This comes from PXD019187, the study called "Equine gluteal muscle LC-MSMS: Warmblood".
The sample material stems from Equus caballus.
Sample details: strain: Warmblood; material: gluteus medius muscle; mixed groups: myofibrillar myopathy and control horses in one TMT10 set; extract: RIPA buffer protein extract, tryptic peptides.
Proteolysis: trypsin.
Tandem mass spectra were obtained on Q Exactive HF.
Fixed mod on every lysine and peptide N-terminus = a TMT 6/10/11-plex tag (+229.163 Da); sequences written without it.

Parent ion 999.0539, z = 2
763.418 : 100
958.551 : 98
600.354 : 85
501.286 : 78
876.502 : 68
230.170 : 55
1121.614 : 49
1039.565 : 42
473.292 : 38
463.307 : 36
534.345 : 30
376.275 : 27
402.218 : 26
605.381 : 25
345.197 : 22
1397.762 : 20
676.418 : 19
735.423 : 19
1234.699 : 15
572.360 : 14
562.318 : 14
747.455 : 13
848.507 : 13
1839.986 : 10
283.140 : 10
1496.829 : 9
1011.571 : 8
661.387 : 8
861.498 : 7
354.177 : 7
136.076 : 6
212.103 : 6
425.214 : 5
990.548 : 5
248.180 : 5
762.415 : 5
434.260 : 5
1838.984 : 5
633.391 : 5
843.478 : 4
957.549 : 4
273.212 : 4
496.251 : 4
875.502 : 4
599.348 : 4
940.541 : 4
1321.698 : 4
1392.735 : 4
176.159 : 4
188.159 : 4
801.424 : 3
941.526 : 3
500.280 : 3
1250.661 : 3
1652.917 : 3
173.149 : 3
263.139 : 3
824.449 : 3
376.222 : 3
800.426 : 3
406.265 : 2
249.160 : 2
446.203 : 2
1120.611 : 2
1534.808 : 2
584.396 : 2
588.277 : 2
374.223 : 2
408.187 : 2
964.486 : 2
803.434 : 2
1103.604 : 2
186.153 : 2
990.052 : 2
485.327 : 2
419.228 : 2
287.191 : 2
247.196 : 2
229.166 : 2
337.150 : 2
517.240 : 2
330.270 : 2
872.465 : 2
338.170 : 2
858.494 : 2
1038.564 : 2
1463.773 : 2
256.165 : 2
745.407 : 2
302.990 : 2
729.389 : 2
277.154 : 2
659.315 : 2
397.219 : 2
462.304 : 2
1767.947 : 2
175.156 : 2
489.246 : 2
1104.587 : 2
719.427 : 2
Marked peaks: {"y1 +K": 376.275, "y2 +S": 463.307, "y3 +A": 534.345, "y4 +A": 605.381, "y5 +A": 676.418, "y6 +A": 747.455, "y7 +N": 861.498, "y8 +P": 958.551, "y9 +Y": 1121.614, "y10 +I": 1234.699, "y11 +Y": 1397.762, "y12 +V": 1496.829, "y14 +GV": 1652.917, "b1 +D": 345.197, "b2 +G": 402.218, "b3 +V": 501.286, "b4 +V": 600.354, "b5 +Y": 763.418, "b6 +I": 876.502, "b7 +Y": 1039.565, "b9 +PN": 1250.661, "b10 +A": 1321.698, "b11 +A": 1392.735, "b12 +A": 1463.773, "b13 +A": 1534.808, "y8-H2O": 940.541, "y8-NH3": 941.526, "y9-H2O": 1103.604, "y9-NH3": 1104.587, "b5-H2O": 745.407, "b6-H2O": 858.494, "a2": 374.223, "a3": 473.292, "a4": 572.360, "a5": 735.423, "a6": 848.507, "a7": 1011.571, "p-H2O++": 990.052, "p-NH3++": 990.548, "internal PN": 212.103, "internal YI-CO": 249.160, "internal GVV": 256.165, "internal VY": 263.139, "internal YI": 277.154, "internal PNA": 283.140, "internal PNAA": 354.177, "internal VYI": 376.222, "internal GVVY": 419.228, "internal PNAAA": 425.214, "internal YPNA": 446.203, "internal PNAAAA": 496.251, "immonium Y": 136.076, "cleaved tag": 230.170}
Sequences that fit:
1) DGVVYIYPNAAAASK: secure
Calculated monoisotopic mass: 1996.1035 Da; Explained intensity: 87%; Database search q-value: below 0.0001; From protein: AMP deaminase (AMPD1, A0A9L0TJD4); Neutral mass: 1996.093 Da